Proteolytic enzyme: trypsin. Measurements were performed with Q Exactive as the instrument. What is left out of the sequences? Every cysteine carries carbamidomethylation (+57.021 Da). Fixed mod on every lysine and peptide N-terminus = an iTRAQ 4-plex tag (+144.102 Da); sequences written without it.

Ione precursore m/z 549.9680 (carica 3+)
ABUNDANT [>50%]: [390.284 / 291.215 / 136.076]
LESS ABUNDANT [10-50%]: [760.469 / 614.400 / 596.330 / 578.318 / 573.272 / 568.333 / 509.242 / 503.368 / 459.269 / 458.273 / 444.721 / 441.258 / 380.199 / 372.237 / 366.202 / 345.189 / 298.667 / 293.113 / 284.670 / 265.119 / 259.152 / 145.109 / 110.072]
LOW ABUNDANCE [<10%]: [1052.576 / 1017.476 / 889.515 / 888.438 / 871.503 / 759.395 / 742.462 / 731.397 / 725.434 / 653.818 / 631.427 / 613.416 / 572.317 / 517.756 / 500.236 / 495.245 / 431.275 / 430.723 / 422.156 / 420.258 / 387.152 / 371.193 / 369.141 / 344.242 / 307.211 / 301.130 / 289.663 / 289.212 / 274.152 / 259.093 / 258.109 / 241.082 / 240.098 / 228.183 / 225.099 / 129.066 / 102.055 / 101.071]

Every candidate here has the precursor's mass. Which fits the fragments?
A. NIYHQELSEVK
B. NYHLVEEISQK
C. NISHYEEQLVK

C, namely NISHYEEQLVK. Ion matches (b and y): 4 for A, 2 for B and 19 for C.

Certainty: 99%
Fragment ions: 101.07 [imm Q], 102.06 [imm E], 110.07 [imm H], 136.08 [imm Y], 145.11 [cleaved tag], 225.10 [int(SH)], 240.10 [int(EQ-H2O)], 241.08 [int(EE-H2O)], 258.11 [int(EQ)], 259.09 [int(EE)], 259.15 [b1], 265.12 [int(YE-CO)], 289.66 [b4-H2O(2+)], 291.22 [y1], 293.11 [int(YE)], 298.67 [b4(2+)], 301.13 [int(HY)], 344.24 [a2], 369.14 [int(EEQ-H2O)], 371.19 [b5-H2O(2+)], 372.24 [b2], 380.20 [b5(2+)], 387.15 [int(EEQ)], 390.28 [y2], 422.16 [int(YEE)], 431.28 [a3], 441.26 [b3-H2O], 444.72 [b6(2+)], 459.27 [b3], 500.24 [b7-H2O(2+)], 503.37 [y3], 509.24 [b7(2+)], 568.33 [a4], 573.27 [b8(2+)], 578.32 [b4-H2O], 596.33 [b4], 613.42 [y4-H2O], 614.40 [y4-NH3], 631.43 [y4], 731.40 [a5], 742.46 [y5-H2O], 759.40 [b5], 760.47 [y5], 871.50 [y6-H2O], 888.44 [b6], 889.52 [y6], 1017.48 [b7], 1052.58 [y7]